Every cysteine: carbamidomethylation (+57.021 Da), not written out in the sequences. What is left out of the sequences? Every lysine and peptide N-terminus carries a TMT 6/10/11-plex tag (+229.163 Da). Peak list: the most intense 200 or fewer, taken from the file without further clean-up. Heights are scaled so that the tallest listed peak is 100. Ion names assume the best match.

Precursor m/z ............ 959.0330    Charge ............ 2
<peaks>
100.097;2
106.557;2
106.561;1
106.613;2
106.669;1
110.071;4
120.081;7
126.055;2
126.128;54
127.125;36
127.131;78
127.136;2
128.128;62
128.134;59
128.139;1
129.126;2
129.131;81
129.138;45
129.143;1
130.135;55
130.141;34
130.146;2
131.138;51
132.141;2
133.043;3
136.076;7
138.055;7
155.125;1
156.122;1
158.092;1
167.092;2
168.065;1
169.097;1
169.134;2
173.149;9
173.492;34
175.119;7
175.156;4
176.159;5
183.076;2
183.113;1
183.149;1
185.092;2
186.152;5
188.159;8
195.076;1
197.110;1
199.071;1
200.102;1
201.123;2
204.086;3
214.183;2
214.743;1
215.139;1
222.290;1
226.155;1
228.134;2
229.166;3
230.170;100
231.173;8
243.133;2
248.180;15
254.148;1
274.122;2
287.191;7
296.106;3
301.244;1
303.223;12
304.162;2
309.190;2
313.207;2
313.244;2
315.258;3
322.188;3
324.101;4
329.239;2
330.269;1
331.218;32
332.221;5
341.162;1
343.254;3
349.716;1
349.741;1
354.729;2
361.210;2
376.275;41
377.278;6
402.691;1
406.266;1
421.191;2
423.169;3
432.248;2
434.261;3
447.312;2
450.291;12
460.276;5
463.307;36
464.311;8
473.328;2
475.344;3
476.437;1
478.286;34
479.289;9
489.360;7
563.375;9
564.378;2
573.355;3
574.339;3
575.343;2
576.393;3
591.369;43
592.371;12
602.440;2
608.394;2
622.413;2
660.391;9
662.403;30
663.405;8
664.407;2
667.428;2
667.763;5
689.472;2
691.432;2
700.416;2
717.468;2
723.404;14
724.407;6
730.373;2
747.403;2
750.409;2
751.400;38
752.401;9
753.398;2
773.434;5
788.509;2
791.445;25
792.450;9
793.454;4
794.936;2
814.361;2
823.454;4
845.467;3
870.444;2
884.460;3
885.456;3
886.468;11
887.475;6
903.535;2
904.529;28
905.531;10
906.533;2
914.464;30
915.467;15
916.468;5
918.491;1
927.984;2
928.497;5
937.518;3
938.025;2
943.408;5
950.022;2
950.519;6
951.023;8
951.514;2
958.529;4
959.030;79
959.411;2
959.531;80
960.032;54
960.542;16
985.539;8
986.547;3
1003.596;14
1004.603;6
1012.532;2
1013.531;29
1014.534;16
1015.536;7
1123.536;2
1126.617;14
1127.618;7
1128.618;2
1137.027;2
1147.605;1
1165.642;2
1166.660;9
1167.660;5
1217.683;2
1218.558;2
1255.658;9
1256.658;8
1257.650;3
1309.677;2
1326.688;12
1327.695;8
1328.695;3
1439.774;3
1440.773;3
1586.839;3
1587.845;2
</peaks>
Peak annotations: 120.081 imm(F) | 126.128 reporter ion | 127.125 reporter ion | 127.131 reporter ion | 127.136 reporter ion | 128.128 reporter ion | 128.134 reporter ion | 128.139 reporter ion | 129.126 reporter ion | 129.131 reporter ion | 129.138 reporter ion | 129.143 reporter ion | 130.135 reporter ion | 130.141 reporter ion | 130.146 reporter ion | 131.138 reporter ion | 132.141 reporter ion iso1 | 133.043 imm(C(cam)) | 136.076 imm(Y) | 200.102 int AQ | 215.139 int IE-CO | 230.170 tag ion | 231.173 tag ion iso1 | 243.133 int IE | 274.122 int LC | 296.106 int CY-CO | 303.223 a1 | 324.101 int CY | 331.218 b1 | 332.221 b1 iso1 | 376.275 y1 | 377.278 y1 iso1 | 421.191 int FLC | 423.169 int CYV | 450.291 a2 | 460.276 b2-H2O | 463.307 y2 | 464.311 y2 iso1 | 478.286 b2 | 479.289 b2 iso1 | 563.375 a3 | 564.378 a3 iso1 | 573.355 b3-H2O | 574.339 y3-NH3 | 575.343 y3-NH3 iso1 | 591.369 b3 | 592.371 b3 iso1 | 662.403 y4 | 663.405 y4 iso1 | 664.407 y4 iso2 | 723.404 a4 | 724.407 a4 iso1 | 751.400 b4 | 752.401 b4 iso1 | 753.398 b4 iso2 | 773.434 y5-H2O | 791.445 y5 | 792.450 y5 iso1 | 793.454 y5 iso2 | 886.468 a5 | 887.475 a5 iso1 | 904.529 y6 | 905.531 y6 iso1 | 906.533 y6 iso2 | 914.464 b5 | 915.467 b5 iso1 | 916.468 b5 iso2 | 950.022 precursor-H2O 2+ | 950.519 precursor-NH3 2+ | 951.023 precursor-NH3 2+ iso1 | 959.030 precursor 2+ | 959.531 precursor 2+ iso1 | 960.032 precursor 2+ iso2 | 960.542 precursor 2+ iso3 | 985.539 a6 | 986.547 a6 iso1 | 1003.596 y7 | 1004.603 y7 iso1 | 1013.531 b6 | 1014.534 b6 iso1 | 1015.536 b6 iso2 | 1126.617 b7 | 1127.618 b7 iso1 | 1128.618 b7 iso2 | 1166.660 y8 | 1167.660 y8 iso1 | 1255.658 b8 | 1256.658 b8 iso1 | 1326.688 b9 | 1327.695 b9 iso1 | 1328.695 b9 iso2 | 1439.774 y10 | 1440.773 y10 iso1 | 1586.839 y11 | 1587.845 y11 iso1
Plausible peptides: {"TFLCYVIEAQSK": "99%"}
Modified residues: only the fixed ones; Molecular formula: C82[13C]8H143N17[15N]2O24S; Calculated monoisotopic mass: 1916.0483 Da; Intensity explained: 84%; Cleavages seen: 11 of 11; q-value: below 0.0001; Order taken from the database: none

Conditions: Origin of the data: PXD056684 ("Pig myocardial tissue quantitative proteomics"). Sample from Sus scrofa domesticus. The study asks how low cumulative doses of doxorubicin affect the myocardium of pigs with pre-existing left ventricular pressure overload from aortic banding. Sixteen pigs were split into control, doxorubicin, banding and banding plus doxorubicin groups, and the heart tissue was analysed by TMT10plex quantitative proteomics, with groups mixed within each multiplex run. Sample details: strain: Large White; material: myocardial tissue. Digested with trypsin. The spectra come from Orbitrap Fusion, and fragmentation was by HCD.